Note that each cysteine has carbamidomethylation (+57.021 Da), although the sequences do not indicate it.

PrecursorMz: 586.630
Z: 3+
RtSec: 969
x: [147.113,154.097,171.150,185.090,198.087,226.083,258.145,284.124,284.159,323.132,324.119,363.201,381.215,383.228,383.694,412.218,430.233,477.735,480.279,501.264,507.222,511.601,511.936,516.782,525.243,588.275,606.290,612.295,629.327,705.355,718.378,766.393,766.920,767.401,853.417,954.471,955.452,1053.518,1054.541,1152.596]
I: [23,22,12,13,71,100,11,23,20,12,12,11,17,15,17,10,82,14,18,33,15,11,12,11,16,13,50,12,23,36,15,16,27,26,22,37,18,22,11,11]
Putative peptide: QD[Dehydrated]PPSVVVTSHQAPGEK
Confidence in the match: strong, 85%
Close rivals: anything else (very weak, 15%)
Intensity explained: 83% | Bonds covered: 12 of 16 | Taxon: Homo sapiens | Observed mass: 1756.868 Da | Order not fixed by the main ion series: Q1-D2, P4-S5, P14-E16
Fragment annotation:
ion	m/z
y1	147.11
int. PS	185.09
a2	198.09
b2	226.08
y2-H2O	258.15
int. PGE	284.12
int. PSV	284.16
b3	323.13
int. PPSV	381.22
int. PSVV	383.23
y7(2+)	383.69
y4-H2O	412.22
y4	430.23
y9(2+)	477.74
int. PPSVV	480.28
y5	501.26
b5	507.22
b6-H2O	588.28
b6	606.29
y6-NH3	612.30
y6	629.33
b7	705.36
y14(2+)	718.38
y7	766.39
y15(2+)	766.92
y8	853.42
y9	954.47
y10	1053.52
y11	1152.60

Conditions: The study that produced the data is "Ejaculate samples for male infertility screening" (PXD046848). Organism: Homo sapiens. Ejaculate split; centrifugation separated seminal plasma and PBS-washed spermatozoa. SDS lysis, 1D-gel concentration, in-gel trypsin digestion. Nano-LC (Ultimate 3000) on a Q Exactive HF Orbitrap, label-free shotgun. Recorded for this sample: material: seminal plasma; clinical group: healthy normozoospermic fertile. Enzyme: trypsin. Run on Q Exactive HF.